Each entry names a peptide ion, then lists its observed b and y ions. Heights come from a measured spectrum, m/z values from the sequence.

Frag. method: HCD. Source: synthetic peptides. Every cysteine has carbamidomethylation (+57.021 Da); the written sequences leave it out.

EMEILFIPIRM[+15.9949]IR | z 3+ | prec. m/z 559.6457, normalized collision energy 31
175.12	6	y1
261.09	9	b2
390.13	6	b3
401.24	13	y6++
457.78	15	y7++
531.32	69	y8++
587.86	100	y9++
644.40	41	y10++
708.92	49	y11++
774.44	4	y12++
801.48	2	y6

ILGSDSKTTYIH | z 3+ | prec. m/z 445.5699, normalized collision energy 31
156.08	100	y1
227.18	12	b2
269.16	12	y2
381.71	2	y6++
425.23	12	y7++
432.22	5	y3
482.74	5	y8++
526.26	9	y9++
533.27	7	y4
554.77	57	y10++
590.32	1	b11++
611.31	31	y11++
634.32	17	y5
762.41	4	y6
849.45	5	y7
964.47	2	y8
1051.51	1	y9
1066.54	5	b10
1108.53	1	y10

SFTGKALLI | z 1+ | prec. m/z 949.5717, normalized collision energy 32
235.11	19	b2
245.19	3	y2
336.16	17	b3
393.18	6	b4
521.27	26	b5
557.40	5	y5
592.31	100	b6
614.42	8	y6
705.39	84	b7
715.47	8	y7
818.48	45	b8